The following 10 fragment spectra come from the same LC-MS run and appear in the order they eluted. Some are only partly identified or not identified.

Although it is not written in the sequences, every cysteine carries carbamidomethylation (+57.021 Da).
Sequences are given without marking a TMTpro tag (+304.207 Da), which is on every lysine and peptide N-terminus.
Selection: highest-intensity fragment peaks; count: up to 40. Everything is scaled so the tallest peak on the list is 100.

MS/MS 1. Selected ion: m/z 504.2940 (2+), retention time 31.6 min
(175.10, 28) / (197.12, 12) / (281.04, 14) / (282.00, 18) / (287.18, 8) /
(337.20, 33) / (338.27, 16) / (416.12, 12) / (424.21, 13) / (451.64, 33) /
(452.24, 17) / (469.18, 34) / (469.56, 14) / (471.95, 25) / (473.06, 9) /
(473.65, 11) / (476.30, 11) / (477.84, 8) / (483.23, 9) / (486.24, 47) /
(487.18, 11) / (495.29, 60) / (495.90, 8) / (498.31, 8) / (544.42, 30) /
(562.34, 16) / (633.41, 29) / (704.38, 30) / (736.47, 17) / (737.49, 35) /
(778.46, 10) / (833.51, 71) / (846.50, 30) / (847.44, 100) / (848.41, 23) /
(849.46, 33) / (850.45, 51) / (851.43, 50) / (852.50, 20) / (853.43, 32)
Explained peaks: y1 = 175.10; b3 = 562.34; b4 = 633.41; b5 = 704.38; b6 = 833.51; y2-NH3 = 287.18; b3-H2O = 544.42; prec-H2O 2+ = 495.29
Hits:
* SAVAAER | low

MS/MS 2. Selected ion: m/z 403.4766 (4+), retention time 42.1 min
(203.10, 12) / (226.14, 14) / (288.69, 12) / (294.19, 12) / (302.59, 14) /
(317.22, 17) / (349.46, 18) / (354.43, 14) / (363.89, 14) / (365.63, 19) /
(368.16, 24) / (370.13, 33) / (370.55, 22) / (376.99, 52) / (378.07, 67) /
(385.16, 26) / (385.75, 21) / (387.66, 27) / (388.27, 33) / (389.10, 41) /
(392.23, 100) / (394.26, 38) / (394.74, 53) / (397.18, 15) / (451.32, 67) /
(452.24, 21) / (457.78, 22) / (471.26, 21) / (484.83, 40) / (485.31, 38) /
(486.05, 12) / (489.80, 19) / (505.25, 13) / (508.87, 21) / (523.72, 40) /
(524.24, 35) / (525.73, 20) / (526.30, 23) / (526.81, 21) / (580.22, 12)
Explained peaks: no assignments
Hits: none found

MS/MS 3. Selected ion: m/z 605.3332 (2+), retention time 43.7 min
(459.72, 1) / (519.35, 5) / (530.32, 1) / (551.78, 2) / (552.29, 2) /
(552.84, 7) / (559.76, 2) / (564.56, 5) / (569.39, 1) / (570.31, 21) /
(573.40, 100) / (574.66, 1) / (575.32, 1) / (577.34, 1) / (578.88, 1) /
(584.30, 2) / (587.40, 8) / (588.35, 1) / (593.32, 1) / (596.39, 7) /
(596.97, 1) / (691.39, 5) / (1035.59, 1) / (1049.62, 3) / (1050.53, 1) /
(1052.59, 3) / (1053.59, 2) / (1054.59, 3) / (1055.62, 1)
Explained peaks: no assignments
Hits: unassigned

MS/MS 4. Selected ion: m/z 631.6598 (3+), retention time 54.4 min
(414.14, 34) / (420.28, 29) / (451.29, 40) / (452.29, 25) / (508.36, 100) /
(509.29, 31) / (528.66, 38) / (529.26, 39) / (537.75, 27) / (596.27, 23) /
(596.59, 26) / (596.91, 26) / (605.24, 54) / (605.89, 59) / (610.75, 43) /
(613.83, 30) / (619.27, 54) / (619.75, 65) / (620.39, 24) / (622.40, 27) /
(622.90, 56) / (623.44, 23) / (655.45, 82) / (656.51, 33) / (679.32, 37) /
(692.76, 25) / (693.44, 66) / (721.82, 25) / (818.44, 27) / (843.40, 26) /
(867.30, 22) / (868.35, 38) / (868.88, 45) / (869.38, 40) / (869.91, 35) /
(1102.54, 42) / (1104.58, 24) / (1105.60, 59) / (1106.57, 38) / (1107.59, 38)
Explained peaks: no assignments
Hits: unknown

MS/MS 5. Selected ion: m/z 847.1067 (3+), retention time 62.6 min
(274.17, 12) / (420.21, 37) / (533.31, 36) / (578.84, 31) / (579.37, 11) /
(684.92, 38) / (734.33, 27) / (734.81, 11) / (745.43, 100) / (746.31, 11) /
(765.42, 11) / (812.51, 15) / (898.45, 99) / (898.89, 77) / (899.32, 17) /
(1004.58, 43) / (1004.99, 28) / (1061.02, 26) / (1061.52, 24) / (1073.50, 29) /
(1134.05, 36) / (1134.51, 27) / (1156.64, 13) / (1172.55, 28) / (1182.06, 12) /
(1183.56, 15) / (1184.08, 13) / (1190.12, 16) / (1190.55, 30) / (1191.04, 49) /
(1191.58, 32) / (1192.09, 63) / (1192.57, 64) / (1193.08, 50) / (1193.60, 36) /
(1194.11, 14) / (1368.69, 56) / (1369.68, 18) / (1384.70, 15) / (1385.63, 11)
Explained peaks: no assignments
Hits: no confident match

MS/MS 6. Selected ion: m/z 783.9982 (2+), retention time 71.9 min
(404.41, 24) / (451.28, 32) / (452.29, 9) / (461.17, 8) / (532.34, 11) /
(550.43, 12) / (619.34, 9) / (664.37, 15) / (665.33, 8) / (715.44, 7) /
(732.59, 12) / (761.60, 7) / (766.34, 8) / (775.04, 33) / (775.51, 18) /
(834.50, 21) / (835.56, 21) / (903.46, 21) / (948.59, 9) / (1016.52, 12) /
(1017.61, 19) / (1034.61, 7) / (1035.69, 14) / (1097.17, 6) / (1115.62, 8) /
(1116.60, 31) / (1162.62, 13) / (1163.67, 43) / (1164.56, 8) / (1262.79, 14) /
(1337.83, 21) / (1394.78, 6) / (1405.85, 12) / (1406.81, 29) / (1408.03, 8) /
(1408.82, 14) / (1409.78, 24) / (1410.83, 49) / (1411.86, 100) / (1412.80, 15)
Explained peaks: no assignments
Hits: unknown

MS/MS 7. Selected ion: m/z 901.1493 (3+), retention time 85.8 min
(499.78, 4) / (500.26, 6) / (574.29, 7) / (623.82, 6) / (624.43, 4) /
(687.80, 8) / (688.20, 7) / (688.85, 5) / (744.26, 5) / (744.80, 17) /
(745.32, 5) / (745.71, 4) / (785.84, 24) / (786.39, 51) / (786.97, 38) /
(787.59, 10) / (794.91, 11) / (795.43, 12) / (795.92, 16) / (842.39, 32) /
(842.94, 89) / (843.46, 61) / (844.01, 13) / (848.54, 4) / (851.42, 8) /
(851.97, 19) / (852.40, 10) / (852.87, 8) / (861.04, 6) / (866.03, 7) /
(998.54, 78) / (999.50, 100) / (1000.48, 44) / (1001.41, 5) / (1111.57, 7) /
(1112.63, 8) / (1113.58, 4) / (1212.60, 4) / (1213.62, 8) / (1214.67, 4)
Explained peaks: no assignments
Hits: no peptide assigned

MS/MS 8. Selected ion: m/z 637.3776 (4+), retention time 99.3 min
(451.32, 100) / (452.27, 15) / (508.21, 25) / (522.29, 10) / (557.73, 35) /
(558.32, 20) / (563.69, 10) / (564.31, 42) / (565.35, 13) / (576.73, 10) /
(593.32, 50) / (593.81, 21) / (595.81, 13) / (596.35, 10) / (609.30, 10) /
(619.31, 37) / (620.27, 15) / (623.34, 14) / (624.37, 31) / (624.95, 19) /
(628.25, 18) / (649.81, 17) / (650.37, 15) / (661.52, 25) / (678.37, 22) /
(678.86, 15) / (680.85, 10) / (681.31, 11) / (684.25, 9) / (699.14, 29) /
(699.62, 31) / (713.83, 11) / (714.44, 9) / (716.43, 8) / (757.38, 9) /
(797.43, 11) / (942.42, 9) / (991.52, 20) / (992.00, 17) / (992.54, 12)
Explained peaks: no assignments
Hits: unidentified

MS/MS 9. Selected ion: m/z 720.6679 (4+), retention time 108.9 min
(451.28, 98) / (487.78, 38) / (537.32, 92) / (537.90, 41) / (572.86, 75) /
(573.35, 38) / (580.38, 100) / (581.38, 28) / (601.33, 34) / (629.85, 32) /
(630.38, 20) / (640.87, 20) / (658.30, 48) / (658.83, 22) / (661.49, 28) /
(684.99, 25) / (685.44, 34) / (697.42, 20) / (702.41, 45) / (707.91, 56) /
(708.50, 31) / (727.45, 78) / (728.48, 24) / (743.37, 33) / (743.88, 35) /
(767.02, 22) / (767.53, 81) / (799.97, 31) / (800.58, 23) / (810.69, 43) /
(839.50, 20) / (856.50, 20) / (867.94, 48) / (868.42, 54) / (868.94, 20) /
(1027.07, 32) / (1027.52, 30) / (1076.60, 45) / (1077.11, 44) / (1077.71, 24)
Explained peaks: no assignments
Hits: no confident match

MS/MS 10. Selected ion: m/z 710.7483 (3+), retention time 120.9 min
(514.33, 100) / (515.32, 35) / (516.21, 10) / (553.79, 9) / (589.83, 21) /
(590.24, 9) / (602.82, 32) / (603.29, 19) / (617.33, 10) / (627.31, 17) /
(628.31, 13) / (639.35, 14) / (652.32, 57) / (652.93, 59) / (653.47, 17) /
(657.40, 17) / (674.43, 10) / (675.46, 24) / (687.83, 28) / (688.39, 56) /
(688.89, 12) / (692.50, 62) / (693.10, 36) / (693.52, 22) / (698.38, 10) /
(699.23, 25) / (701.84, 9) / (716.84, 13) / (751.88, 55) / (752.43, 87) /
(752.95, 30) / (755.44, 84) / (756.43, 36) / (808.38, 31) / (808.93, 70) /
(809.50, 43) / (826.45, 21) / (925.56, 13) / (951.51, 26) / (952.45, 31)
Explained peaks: no assignments
Hits: unknown

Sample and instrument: Taxonomy: Streptomyces formicae. Conditions of this sample: material: whole-cell biomass; medium: SFM agar; time: 5 days growth. The digest was prepared with trypsin. The instrument in this experiment was Orbitrap Eclipse; ions were fragmented by CID. Fragment masses are of low resolution, good to about 0.5 m/z.